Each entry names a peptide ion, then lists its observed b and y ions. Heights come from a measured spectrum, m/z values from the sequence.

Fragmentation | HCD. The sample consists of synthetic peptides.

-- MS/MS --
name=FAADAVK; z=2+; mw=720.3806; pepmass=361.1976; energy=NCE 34
147.113 (100%) = y1,
219.113 (37%) = b2,
246.181 (62%) = y2,
290.150 (2%) = b3,
317.218 (56%) = y3,
405.177 (5%) = b4,
432.245 (26%) = y4,
503.282 (74%) = y5,
574.320 (83%) = y6

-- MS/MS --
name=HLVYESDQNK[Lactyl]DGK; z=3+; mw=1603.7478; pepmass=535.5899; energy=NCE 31
147.113 (19%) = y1,
204.134 (72%) = y2,
251.150 (89%) = b2,
257.145 (2%) = b4²⁺,
260.142 (4%) = y4²⁺,
317.164 (3%) = y5²⁺,
319.161 (62%) = y3,
321.666 (8%) = b5²⁺,
350.219 (100%) = b3,
365.182 (3%) = b6²⁺,
381.193 (6%) = y6²⁺,
438.707 (2%) = y7²⁺,
482.223 (1%) = y8²⁺,
513.282 (100%) = b4,
519.277 (59%) = y4,
543.746 (1%) = b9²⁺,
633.320 (75%) = y5,
642.325 (51%) = b5,
643.804 (2%) = b10²⁺,
677.810 (1%) = y11²⁺,
729.357 (13%) = b6,
734.352 (1%) = y12²⁺,
761.379 (22%) = y6,
844.384 (19%) = b7,
876.406 (20%) = y7,
963.438 (10%) = y8,
972.442 (5%) = b8,
1086.485 (6%) = b9,
1092.480 (2%) = y9,
1255.544 (1%) = y10

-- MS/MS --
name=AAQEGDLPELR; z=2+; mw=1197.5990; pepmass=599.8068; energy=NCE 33
143.081 (24%) = b2,
175.119 (38%) = y1,
271.140 (23%) = b3,
288.203 (44%) = y2,
400.183 (4%) = b4,
417.246 (6%) = y3,
514.298 (100%) = y4,
572.231 (2%) = b6,
627.382 (89%) = y5,
742.409 (20%) = y6,
799.431 (99%) = y7,
928.473 (98%) = y8,
1056.532 (13%) = y9

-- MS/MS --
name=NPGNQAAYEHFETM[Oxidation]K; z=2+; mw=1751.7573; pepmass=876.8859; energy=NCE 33
147.113 (67%) = y1,
212.103 (100%) = b2,
269.124 (69%) = b3,
294.148 (52%) = y2,
383.167 (40%) = b4,
395.196 (65%) = y3,
511.226 (27%) = b5,
582.263 (26%) = b6,
671.307 (45%) = y5,
730.315 (31%) = b13²⁺,
808.366 (81%) = y6,
819.865 (100%) = y14²⁺,
937.408 (47%) = y7,
1100.472 (62%) = y8,
1171.509 (88%) = y9,
1242.546 (67%) = y10,
1541.669 (31%) = y13

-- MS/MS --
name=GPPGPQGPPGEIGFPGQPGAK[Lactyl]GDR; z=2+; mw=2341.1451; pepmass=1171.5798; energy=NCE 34
155.081 (27%) = b2,
175.119 (75%) = y1,
347.167 (30%) = y3,
547.283 (47%) = y4,
618.321 (100%) = y5,
1500.744 (41%) = y14

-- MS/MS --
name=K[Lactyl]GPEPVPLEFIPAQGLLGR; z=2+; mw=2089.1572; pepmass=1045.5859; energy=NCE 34
175.119 (3%) = y1,
232.140 (3%) = y2,
258.145 (11%) = b2,
345.224 (2%) = y3,
355.198 (12%) = b3,
458.309 (1%) = y4,
484.240 (24%) = b4,
515.330 (4%) = y5,
581.293 (4%) = b5,
643.389 (2%) = y6,
680.361 (16%) = b6,
705.909 (2%) = y13²⁺,
714.426 (2%) = y7,
777.414 (1%) = b7,
803.969 (1%) = y15²⁺,
811.478 (45%) = y8,
890.498 (1%) = b8,
917.017 (1%) = y17²⁺,
924.562 (8%) = y9,
945.528 (1%) = y18²⁺,
1019.541 (1%) = b9,
1071.631 (13%) = y10,
1166.609 (1%) = b10,
1200.674 (10%) = y11,
1279.693 (1%) = b11,
1313.758 (4%) = y12,
1410.810 (100%) = y13,
1509.879 (5%) = y14,
1606.932 (31%) = y15,
1735.974 (1%) = y16,
1833.027 (1%) = y17